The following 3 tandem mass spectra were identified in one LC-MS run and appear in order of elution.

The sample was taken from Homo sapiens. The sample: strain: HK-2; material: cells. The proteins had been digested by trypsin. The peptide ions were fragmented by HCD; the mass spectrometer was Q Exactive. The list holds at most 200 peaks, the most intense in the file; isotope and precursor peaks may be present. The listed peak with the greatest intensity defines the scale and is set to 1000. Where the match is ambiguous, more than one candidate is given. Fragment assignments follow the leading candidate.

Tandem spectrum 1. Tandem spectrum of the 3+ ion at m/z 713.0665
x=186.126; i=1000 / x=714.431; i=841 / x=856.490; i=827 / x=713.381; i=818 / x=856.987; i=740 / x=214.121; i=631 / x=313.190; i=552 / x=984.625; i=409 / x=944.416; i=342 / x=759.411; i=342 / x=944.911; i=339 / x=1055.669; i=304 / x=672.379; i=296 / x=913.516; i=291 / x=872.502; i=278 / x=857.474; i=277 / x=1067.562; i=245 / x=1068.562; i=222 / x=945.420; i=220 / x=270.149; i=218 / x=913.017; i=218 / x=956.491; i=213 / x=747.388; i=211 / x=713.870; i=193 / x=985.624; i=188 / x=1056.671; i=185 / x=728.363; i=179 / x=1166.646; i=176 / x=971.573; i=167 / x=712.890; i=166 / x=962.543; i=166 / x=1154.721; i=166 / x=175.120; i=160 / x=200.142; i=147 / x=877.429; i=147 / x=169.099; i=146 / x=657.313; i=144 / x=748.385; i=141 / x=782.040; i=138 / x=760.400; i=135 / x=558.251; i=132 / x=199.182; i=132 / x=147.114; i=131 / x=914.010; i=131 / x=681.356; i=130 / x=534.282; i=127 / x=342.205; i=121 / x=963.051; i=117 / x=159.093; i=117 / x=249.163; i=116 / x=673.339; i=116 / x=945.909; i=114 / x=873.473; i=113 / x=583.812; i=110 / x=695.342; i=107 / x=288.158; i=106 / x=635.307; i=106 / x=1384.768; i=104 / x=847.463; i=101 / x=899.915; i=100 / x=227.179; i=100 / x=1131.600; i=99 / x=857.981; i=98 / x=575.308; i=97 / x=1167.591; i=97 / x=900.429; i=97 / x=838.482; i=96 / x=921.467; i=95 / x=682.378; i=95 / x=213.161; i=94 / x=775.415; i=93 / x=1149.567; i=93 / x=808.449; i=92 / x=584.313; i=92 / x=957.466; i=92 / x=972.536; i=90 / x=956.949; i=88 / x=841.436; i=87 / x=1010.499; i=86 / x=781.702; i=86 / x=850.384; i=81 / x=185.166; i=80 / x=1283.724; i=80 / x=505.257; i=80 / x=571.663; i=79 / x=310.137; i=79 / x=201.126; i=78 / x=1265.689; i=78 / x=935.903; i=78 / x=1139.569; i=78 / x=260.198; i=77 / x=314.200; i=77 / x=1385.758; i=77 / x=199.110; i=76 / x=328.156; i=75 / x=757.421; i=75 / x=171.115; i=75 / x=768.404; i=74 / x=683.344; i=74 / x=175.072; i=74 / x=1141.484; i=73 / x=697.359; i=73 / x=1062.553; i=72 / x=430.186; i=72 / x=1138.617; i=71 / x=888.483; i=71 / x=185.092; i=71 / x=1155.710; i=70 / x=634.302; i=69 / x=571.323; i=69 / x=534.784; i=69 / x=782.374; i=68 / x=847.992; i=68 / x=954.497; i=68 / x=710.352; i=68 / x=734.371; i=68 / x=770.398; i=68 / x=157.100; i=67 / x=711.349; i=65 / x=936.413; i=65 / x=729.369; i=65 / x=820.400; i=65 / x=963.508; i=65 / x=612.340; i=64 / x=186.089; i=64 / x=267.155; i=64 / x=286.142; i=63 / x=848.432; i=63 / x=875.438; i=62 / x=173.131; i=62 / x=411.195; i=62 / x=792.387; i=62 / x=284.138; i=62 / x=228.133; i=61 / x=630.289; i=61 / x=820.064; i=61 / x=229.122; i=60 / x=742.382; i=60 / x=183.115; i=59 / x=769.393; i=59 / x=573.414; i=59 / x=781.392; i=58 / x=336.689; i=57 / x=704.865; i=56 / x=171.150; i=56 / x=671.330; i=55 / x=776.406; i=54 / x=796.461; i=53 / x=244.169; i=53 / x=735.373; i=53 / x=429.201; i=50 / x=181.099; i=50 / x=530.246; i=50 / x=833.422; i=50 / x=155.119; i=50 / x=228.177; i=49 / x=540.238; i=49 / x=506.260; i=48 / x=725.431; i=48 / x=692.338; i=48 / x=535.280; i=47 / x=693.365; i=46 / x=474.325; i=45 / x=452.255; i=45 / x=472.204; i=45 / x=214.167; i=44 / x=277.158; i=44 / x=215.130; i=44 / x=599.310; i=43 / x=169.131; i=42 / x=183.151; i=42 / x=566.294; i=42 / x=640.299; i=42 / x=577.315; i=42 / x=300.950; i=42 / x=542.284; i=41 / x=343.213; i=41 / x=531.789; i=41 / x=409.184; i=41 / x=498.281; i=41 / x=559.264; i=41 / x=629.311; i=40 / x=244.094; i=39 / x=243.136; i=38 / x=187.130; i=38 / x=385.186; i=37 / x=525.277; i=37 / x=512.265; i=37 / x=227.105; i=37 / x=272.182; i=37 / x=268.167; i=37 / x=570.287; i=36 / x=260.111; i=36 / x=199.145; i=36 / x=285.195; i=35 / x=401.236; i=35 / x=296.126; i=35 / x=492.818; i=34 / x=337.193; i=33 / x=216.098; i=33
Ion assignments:
y1: 175.120
y5: 575.308
y5^2: 288.158
y6: 672.379
y6^2: 336.689
y7: 759.411
y8: 872.502
y9: 971.573
b2: 201.126
b6: 697.359
b7: 768.404
b10: 1067.562
b10^2: 534.282
b11: 1166.646
b11^2: 583.812
b12: 1265.689
y7-NH3: 742.382
b2-H2O: 183.115
b10-H2O^2: 525.277
b17-NH3^2: 873.473
a2: 173.131
y6^2+i: 337.193
b10^2+i: 534.784
b11^2+i: 584.313
b10+i: 1068.562
Peptide: LSRPQDALEGVVLSPSLEAR, probability 90%
Mods: none | Explained intensity: 14% | Protein match: ATPase family AAA domain-containing protein 3A (ATAD3A, Q9NVI7) | Neutral mass: 2136.178 Da

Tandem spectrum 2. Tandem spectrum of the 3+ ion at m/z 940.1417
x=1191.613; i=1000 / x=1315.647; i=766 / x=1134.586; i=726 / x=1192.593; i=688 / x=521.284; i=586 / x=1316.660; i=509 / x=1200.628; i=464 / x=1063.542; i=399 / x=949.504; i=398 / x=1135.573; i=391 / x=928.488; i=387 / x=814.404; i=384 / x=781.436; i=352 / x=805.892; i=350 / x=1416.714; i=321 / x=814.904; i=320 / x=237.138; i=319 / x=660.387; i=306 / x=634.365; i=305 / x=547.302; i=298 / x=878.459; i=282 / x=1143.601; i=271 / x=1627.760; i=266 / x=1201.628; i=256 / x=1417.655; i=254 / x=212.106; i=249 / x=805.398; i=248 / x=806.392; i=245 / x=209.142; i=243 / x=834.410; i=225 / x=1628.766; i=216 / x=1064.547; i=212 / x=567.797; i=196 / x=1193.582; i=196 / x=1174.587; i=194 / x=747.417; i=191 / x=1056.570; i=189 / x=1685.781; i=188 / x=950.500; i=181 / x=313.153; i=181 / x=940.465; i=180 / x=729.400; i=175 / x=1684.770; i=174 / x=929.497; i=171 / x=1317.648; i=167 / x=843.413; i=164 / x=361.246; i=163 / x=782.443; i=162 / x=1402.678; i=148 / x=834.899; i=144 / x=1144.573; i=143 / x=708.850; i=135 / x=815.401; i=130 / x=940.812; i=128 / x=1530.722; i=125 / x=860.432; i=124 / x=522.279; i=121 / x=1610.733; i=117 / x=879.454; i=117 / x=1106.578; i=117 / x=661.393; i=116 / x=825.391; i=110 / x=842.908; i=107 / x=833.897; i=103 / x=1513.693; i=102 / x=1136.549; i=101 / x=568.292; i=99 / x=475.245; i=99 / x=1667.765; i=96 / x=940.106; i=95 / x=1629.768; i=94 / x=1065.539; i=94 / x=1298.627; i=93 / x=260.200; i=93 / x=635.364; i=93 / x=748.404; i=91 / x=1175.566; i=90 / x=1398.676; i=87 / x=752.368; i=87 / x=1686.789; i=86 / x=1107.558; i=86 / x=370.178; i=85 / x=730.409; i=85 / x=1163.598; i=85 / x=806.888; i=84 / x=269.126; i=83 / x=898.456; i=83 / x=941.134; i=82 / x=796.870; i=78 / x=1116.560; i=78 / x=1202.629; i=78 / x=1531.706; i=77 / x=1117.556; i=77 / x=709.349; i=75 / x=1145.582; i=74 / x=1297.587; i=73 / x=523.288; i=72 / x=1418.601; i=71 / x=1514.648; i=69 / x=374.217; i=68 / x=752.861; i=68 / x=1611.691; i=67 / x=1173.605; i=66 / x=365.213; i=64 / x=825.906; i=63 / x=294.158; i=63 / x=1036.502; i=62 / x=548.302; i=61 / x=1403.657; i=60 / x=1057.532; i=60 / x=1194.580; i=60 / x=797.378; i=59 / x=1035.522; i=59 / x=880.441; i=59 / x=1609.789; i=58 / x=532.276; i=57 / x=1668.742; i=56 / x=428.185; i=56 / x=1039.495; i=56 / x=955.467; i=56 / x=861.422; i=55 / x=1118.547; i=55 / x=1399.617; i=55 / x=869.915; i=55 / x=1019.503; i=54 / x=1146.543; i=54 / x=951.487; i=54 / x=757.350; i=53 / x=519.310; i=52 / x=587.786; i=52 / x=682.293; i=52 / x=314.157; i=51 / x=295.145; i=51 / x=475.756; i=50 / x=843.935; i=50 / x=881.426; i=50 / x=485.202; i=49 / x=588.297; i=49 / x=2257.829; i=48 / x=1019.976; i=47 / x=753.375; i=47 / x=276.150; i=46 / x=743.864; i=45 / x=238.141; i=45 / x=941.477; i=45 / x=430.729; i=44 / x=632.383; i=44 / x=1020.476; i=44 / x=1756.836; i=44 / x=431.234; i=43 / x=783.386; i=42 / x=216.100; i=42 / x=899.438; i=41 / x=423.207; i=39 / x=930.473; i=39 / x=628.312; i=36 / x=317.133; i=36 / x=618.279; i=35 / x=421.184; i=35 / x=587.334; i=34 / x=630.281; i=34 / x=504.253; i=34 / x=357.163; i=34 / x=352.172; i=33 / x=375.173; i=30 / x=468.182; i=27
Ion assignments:
y2: 260.200
y3: 361.246
y4: 521.284
y5: 634.365
y6: 781.436
y7: 928.488
y8: 1056.570
y9: 1143.601
y10: 1200.628
y11: 1315.647
y12: 1416.714
y12^2: 708.850
y13: 1530.722
y14: 1627.760
y14^2: 814.404
y15: 1684.770
y15^2: 842.908
y19^2: 1036.502
y21^2: 1136.549
y25^3: 861.422
b2: 237.138
b3: 294.158
b6: 547.302
b7: 660.387
b8: 747.417
b8^2: 374.217
b9: 878.459
b10: 949.504
b10^2: 475.245
b11: 1063.542
b11^2: 532.276
b12: 1134.586
b12^2: 567.797
b13: 1191.613
b15: 1402.678
b16^2: 752.368
b21^2: 1019.503
y4-NH3: 504.253
y11-NH3: 1298.627
y12-H2O: 1398.676
y13-NH3: 1513.693
y13-NH3^2: 757.350
y14-H2O: 1609.789
y14-NH3: 1610.733
y14-H2O^2: 805.398
y14-NH3^2: 805.892
y15-NH3: 1667.765
y15-H2O^2: 833.897
y15-NH3^2: 834.410
y16-NH3^2: 869.915
b3-H2O: 276.150
b8-H2O: 729.400
b8-H2O^2: 365.213
b9-H2O: 860.432
b9-H2O^2: 430.729
b12-H2O: 1116.560
b13-H2O: 1173.605
b13-NH3: 1174.587
b13-NH3^2: 587.786
b16-NH3^2: 743.864
a2: 209.142
a6: 519.310
int. PN: 212.106
int. NT: 216.100
int. GPN: 269.126
int. FF: 295.145
int. PNT: 313.153
int. MAN: 317.133
int. IC(cam)T-H2O: 357.163
int. IC(cam)T: 375.173
int. QFF: 423.207
int. PNTN(deam): 428.185
int. VLSM: 431.234
int. PNTN(deam)G: 485.202
b2+i: 238.141
int. PNT+i: 314.157
b6+i: 548.302
y5+i: 635.364
b7+i: 661.393
y12^2+i: 709.349
b8-H2O+i: 730.409
y6+i: 782.443
y14-NH3^2+i: 806.392
y14-NH3^2+2i: 806.888
y14^2+i: 814.904
y14^2+2i: 815.401
y15^2+i: 843.413
y7+i: 929.497
b10+i: 950.500
b11+i: 1064.547
b12-H2O+i: 1117.556
y10+i: 1201.628
y10+2i: 1202.629
y11+i: 1316.660
y14+i: 1628.766
y14+2i: 1629.768
y15+i: 1685.781
y15+2i: 1686.789
Peptide: HVGPGVLSMANAGPNTN(deam)GSQFFIC(cam)TIK, probability 99%
Mods: deamidation on N17 and carbamidomethylation on C24 | Explained intensity: 74% | Protein match: Peptidyl-prolyl cis-trans isomerase F, mitochondrial (PPIF, P30405) | Neutral mass: 2817.403 Da

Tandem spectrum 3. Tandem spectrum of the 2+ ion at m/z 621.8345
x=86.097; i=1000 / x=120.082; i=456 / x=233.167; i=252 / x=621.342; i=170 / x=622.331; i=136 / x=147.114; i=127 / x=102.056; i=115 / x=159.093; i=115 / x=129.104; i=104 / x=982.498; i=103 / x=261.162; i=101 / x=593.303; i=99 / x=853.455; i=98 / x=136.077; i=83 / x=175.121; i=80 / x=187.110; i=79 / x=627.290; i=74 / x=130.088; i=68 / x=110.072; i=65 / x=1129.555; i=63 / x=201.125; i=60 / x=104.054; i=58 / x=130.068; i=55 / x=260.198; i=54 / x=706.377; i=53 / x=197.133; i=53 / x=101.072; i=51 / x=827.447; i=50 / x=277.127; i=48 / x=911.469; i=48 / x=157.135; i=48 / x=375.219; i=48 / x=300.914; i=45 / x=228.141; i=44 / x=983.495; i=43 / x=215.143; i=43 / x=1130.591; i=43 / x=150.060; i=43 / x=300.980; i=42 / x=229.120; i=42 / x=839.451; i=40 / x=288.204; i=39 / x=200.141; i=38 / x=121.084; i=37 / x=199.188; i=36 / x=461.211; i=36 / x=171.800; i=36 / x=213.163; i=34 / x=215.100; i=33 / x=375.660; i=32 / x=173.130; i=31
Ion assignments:
y1: 147.114
y2: 260.198
y3: 375.219
y5: 593.303
y6: 706.377
y7: 853.455
y8: 982.498
y9: 1129.555
b2: 261.162
y1-H2O: 129.104
y1-NH3: 130.088
a2: 233.167
int. LS-CO: 173.130
int. LS: 201.125
int. DL: 229.120
imm L/I: 86.097
imm E: 102.056
imm M: 104.054
imm F: 120.082
imm F+i: 121.084
y8+i: 983.495
Peptide: IFEFLSMDLK, probability 99%
Mods: none | Explained intensity: 63% | Protein match: Cyclin-dependent kinase 1 (CDK1, P06493) | Neutral mass: 1241.654 Da